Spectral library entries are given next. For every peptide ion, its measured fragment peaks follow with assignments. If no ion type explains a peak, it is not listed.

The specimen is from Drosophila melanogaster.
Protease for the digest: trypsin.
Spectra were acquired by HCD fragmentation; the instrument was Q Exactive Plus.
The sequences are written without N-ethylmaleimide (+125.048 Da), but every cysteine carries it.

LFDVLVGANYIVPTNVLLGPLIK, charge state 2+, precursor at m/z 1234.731
-----
213.1599 : 7 <internal-VL>
233.1648 : 3 <a2>
261.1596 : 4 <b2>
312.2281 : 4 <internal-VLV>
328.1867 : 9 <internal-DVL>
362.1711 : 8 <internal-FDV>
376.1869 : 23 <b3>
427.2553 : 8 <internal-DVLV>
447.2601 : 13 <a4>
470.3340 : 11 <y4>
475.2555 : 29 <b4>
525.3038 : 3 <internal-PTNVL>
527.3555 : 27 <y5>
560.3444 : 9 <a5>
570.3293 : 4 <b5-H2O>
588.3395 : 22 <b5>
638.3882 : 4 <internal-PTNVLL>
640.4396 : 12 <y6>
659.4152 : 3 <a6>
687.4076 : 14 <b6>
744.4285 : 4 <b7>
753.5232 : 12 <y7>
815.4662 : 7 <b8>
912.4823 : 3 <b9-NH3>
929.5076 : 5 <b9>
1075.5494 : 5 <b10-NH3>
1092.5723 : 17 <b10>
1164.7354 : 100 <y11>
1188.6361 : 3 <b11-NH3>
1205.6566 : 6 <b11>
1263.8041 : 47 <y12>
1304.7325 : 3 <b12>
1376.8883 : 36 <y13>
1539.9507 : 17 <y14>
1653.9962 : 25 <y15>
1725.0330 : 11 <y16>
1765.0311 : 5 <y17-NH3>
1782.0542 : 54 <y17>
1881.1239 : 18 <y18>
1994.2159 : 4 <y19>
-----
Chance of being right: 0.99

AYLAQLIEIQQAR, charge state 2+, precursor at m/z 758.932
-----
136.0758 : 37 <imm(Y)>
175.1190 : 36 <y1>
185.1289 : 11 <internal-LA>
199.1806 : 52 <internal-LI-CO>
200.1031 : 13 <internal-AQ>
207.1129 : 42 <a2>
227.1755 : 70 <internal-LI>
235.1079 : 89 <b2>
246.1559 : 12 <y2>
313.1870 : 27 <internal-LAQ>
348.1919 : 63 <b3>
374.2154 : 16 <y3>
419.2294 : 17 <b4>
426.2712 : 9 <internal-LAQL>
502.2738 : 35 <y4>
540.8112 : 8 <y9-H2O++>
547.2876 : 9 <b5>
615.3564 : 33 <y5>
660.3704 : 16 <b6>
744.4005 : 72 <y6>
857.4842 : 100 <y7>
970.5688 : 63 <y8>
1081.6019 : 11 <y9-NH3>
1098.6268 : 54 <y9>
1169.6649 : 46 <y10>
1282.7439 : 9 <y11>
-----
Chance of being right: 0.90

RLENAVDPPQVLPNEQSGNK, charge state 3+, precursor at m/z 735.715
-----
195.1131 : 2 <internal-PP>
212.1028 : 2 <internal-PN>
226.1190 : 8 <internal-PQ>
323.1715 : 26 <internal-PPQ>
325.1872 : 3 <internal-PQV>
341.1464 : 2 <internal-PNE>
399.7094 : 2 <b7++>
405.2087 : 4 <y4>
422.2403 : 8 <internal-PPQV>
437.2068 : 22 <y8++>
438.1993 : 5 <internal-DPPQ>
448.2355 : 7 <b8++>
493.7492 : 7 <y9++>
516.2421 : 2 <y5-NH3>
533.2675 : 3 <y5>
535.3245 : 4 <internal-PPQVL>
551.7844 : 3 <b10-H2O++>
560.7911 : 16 <b10++>
584.3174 : 8 <b5>
610.3256 : 11 <b11++>
655.8413 : 5 <y12++>
662.3111 : 3 <y6>
666.8680 : 3 <b12++>
667.3701 : 4 <b12++ isotope>
683.3840 : 20 <b6>
695.8502 : 3 <y13-NH3++>
704.3651 : 40 <y13++>
776.3523 : 5 <y7>
780.3997 : 2 <b7-H2O>
798.4103 : 100 <b7>
856.3834 : 3 <y8-NH3>
873.4059 : 90 <y8>
895.4635 : 11 <b8>
986.4896 : 23 <y9>
1085.5583 : 10 <y10>
1120.5760 : 16 <b10>
1196.5920 : 4 <y11-NH3>
1213.6160 : 3 <y11>
1219.6460 : 8 <b11>
1310.6711 : 5 <y12>
1332.7379 : 5 <b12>
-----
Chance of being right: 0.99

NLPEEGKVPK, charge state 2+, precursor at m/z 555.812
-----
84.0451 : 4 <imm(E-H2O)>
84.0815 : 13 <imm(K-NH3)>
86.0971 : 22 <imm(L/I)>
102.0552 : 3 <imm(E)>
129.1025 : 18 <y1-H2O>
130.0865 : 4 <y1-NH3>
147.1130 : 9 <y1>
199.1078 : 4 <internal-PE-CO>
200.1395 : 80 <a2>
226.1552 : 2 <y2-H2O>
227.1025 : 8 <internal-PE>
228.1342 : 20 <b2>
244.1657 : 14 <y2>
343.2339 : 3 <y3>
433.2428 : 4 <y8-H2O++>
442.2482 : 100 <y8++>
498.7907 : 5 <y9++>
528.3486 : 2 <y5>
541.2635 : 7 <internal-PEEGK>
547.3004 : 3 <precursor-NH3++>
640.3301 : 17 <internal-PEEGKV>
657.3922 : 4 <y6>
786.4368 : 3 <y7>
883.4887 : 52 <y8>
-----
Chance of being right: 0.99

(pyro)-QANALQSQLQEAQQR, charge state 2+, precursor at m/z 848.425
-----
158.0924 : 3 <y1-NH3>
175.1191 : 13 <y1>
186.0875 : 3 <internal-AN>
216.0985 : 4 <internal-QS>
242.1500 : 7 <internal-LQ>
297.1195 : 44 <b3>
303.1776 : 14 <y2>
340.1617 : 17 <a4>
344.1569 : 3 <internal-QSQ>
368.1568 : 100 <b4>
370.2093 : 2 <internal-QLQ>
431.2365 : 19 <y3>
453.2461 : 9 <a5>
481.2410 : 35 <b5>
502.2736 : 22 <y4>
599.2988 : 4 <y10-H2O++>
609.2987 : 6 <b6>
631.3161 : 22 <y5>
678.3217 : 3 <b7-H2O>
696.3311 : 9 <b7>
742.3502 : 4 <y6-NH3>
759.3749 : 29 <y6>
839.4143 : 5 <precursor-H2O++>
872.4581 : 28 <y7>
937.4725 : 10 <b9>
982.5053 : 2 <y8-H2O>
983.4937 : 4 <y8-NH3>
1000.5172 : 17 <y8>
1069.5397 : 2 <y9-H2O>
1070.5244 : 6 <y9-NH3>
1087.5496 : 62 <y9>
1197.5955 : 5 <y10-H2O>
1198.5815 : 9 <y10-NH3>
1215.6077 : 36 <y10>
1328.6941 : 4 <y11>
-----
Chance of being right: 0.99